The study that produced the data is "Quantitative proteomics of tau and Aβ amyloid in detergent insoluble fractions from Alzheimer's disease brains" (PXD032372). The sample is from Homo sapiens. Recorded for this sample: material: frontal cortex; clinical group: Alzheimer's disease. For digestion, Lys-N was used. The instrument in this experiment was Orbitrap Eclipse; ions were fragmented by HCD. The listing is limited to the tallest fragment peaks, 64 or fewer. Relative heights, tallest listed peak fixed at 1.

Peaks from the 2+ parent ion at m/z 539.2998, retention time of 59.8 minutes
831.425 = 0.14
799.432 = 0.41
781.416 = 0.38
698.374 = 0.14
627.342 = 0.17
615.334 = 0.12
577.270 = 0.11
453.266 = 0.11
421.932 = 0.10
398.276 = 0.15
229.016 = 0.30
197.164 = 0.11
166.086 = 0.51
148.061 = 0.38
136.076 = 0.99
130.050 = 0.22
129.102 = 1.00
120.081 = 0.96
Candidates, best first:
1) KAVVNDATIF | 99%
Precursor error: -1.4 ppm
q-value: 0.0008
Measured neutral mass: 1076.585 Da
Stretches of unproven order: K1-V4, N5-D6
Annotation:
831.425 = 0.14 unassigned
799.432 = 0.41 b(8)
781.416 = 0.38 b(8)-H2O
698.374 = 0.14 b(7)
627.342 = 0.17 b(6)
615.334 = 0.12 unassigned
577.270 = 0.11 unassigned
453.266 = 0.11 unassigned
421.932 = 0.10 unassigned
398.276 = 0.15 b(4)
229.016 = 0.30 unassigned
197.164 = 0.11 unassigned
166.086 = 0.51 y(1)
148.061 = 0.38 unassigned
136.076 = 0.99 unassigned
130.050 = 0.22 unassigned
129.102 = 1.00 unassigned
120.081 = 0.96 immonium F